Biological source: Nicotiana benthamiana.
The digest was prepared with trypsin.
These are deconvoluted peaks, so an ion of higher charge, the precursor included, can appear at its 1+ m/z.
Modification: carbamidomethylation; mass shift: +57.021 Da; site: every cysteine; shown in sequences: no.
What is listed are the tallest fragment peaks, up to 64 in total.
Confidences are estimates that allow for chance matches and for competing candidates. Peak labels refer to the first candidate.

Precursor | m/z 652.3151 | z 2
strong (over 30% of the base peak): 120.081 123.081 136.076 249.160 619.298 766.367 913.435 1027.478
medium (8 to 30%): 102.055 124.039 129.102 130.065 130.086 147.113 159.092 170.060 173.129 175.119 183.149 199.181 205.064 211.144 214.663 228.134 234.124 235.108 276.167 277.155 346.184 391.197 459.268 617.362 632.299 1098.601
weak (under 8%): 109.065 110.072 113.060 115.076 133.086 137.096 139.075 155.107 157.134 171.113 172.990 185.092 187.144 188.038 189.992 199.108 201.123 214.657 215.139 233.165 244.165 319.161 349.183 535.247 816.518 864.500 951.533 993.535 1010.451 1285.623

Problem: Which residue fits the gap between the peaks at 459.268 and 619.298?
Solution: The peaks are 160.030 apart, matching cysteine (C) with carbamidomethylation with residue mass 160.031.

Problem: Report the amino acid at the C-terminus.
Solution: R = arginine.

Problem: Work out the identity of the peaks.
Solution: 120.081 (Imm-F) | 136.076 (Imm-Y) | 171.113 (internal LG) | 175.119 (y1) | 228.134 (internal LN) | 249.160 (a2) | 277.155 (b2) | 346.184 (y3) | 391.197 (b3) | 459.268 (y4) | 619.298 (y5) | 766.367 (y6) | 913.435 (y7) | 1010.451 (y8-NH3) | 1027.478 (y8)

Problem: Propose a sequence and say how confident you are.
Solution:
1. YLNFFCLGNR [very high]

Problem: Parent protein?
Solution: Phospholipase D alpha 1 (LOC104222997, A0A1U7WEJ1, Nicotiana sylvestris), residues 897 to 906 (shared; other genes: 7).

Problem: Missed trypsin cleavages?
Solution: The peptide contains none.